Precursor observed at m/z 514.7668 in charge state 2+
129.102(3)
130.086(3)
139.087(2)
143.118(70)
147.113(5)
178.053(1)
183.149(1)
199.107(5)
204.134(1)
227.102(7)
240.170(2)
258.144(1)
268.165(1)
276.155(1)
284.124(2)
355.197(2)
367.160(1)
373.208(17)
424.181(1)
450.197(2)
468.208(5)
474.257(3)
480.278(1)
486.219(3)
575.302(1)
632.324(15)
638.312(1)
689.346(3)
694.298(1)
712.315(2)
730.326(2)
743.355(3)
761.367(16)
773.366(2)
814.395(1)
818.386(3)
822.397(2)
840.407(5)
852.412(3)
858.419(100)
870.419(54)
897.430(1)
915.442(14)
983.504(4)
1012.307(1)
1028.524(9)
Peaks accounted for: {"y1-18": 129.102, "y1-17": 130.086, "a1": 143.118, "y1": 147.113, "int TP": 199.107, "int PE": 227.102, "a2": 240.170, "y2-18": 258.144, "b2": 268.165, "y2": 276.155, "int PEG": 284.124, "y3-18": 355.197, "y3": 373.208, "y4": 474.257, "int PEGTT": 486.219, "y5": 575.302, "y6": 632.324, "b6-18": 638.312, "y7-18": 743.355, "y7": 761.367, "y8-18": 840.407, "y8": 858.419, "parent": 1028.524}
Call: (cam)-LPEGTTPEK, moderate, 70%
Observed mass: 1027.519 Da

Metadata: The sample was obtained from Mus musculus. The proteins were cleaved with trypsin. Data were collected on Q Exactive.